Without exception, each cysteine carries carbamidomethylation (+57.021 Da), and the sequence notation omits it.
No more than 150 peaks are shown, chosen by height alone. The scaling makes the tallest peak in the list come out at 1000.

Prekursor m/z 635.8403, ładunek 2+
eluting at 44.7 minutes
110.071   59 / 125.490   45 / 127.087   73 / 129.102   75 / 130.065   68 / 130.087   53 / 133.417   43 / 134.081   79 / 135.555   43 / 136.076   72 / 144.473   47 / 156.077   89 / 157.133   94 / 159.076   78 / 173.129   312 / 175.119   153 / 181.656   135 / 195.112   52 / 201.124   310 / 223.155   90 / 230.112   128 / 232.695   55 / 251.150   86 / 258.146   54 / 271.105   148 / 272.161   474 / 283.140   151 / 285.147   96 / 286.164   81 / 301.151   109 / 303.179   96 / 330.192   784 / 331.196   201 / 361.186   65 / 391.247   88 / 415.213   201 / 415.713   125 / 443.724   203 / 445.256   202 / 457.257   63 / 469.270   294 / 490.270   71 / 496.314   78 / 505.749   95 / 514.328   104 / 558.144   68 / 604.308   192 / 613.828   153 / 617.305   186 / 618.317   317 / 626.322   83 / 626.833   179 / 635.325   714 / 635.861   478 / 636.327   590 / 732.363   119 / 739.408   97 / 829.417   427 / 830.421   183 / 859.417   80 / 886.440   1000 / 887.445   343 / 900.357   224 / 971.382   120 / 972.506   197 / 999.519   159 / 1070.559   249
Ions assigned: y10 (886.440), b3 (272.161), y9 (829.417), y10 M+1 (887.445), a2 (173.129), b2 (201.124), y12 (1070.559), y10++ (443.724), y9++ (415.213), y6 (604.308), y9 M+1 (830.421), precursor-H2O++ (626.833), y11 (999.519), y1 (175.119), GPGA internal (283.140), y9++ M+1 (415.713), y8 (732.363)
Candidates, best first:
* TVAIGPGAGPSSTR, probability 0.99
Molecular formula: C53H91N17O19
Calculated monoisotopic mass: 1269.6677 Da
Cleavages seen: 7 of 13
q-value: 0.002
Protein: Anti-sigma factor antagonist (Rv1904, O07728)
Protein's organism: Mycobacterium tuberculosis
Order not fixed by the main ion series: T1-V2, G7-A8, G9-T13

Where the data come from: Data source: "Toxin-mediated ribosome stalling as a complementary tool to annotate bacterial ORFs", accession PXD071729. Source species: Mycobacterium tuberculosis H37Rv. Enzyme: trypsin. The mass spectrometer was Orbitrap Eclipse.